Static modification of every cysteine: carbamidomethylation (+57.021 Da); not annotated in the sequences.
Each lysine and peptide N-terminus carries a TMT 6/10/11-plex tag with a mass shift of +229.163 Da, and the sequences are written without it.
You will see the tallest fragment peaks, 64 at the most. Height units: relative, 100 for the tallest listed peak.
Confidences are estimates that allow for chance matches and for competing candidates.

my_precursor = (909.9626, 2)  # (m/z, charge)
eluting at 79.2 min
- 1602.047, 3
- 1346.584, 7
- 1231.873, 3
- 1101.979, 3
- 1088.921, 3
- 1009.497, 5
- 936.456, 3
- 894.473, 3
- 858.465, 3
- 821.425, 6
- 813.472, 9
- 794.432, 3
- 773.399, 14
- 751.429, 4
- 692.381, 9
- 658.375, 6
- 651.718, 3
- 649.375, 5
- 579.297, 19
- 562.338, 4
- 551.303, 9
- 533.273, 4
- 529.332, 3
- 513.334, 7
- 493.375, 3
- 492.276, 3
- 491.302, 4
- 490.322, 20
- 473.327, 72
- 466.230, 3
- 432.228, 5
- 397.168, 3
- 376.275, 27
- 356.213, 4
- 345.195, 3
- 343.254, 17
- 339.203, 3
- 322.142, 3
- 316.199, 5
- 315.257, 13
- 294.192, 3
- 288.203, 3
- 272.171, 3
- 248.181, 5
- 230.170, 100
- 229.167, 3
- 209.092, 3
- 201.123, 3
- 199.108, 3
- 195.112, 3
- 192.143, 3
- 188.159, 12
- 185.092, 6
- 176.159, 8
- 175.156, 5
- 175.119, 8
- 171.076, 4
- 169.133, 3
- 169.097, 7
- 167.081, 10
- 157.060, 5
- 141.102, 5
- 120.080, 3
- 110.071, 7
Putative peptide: IWEDLDDDDPK (99%)
Modified residues: only the fixed ones
Elemental formula: C75[13C]8H125N15[15N]2O28
Error: +1.0 ppm
Protein: WD repeat and HMG-box DNA-binding protein 1 (WDHD1, O75717)
Observed mass: 1817.911 Da
Order not fixed by the main ion series: L5-D9
Interpreted peaks: y1 376.275, y2 473.327, b1 343.254, b2 529.332, b3 658.375, b4 773.399, b9 1346.584, a1 315.257, intact tag 230.170

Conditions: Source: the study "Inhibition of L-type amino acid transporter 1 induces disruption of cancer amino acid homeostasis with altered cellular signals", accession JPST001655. organism=Homo sapiens. Experimental condition: material: biliary tract cancer cells; strain: KKU-213; time: 30 min; extract: Fe(III)-IMAC phosphopeptide enrichment. The proteins were cleaved with trypsin. Acquisition was done on Q Exactive.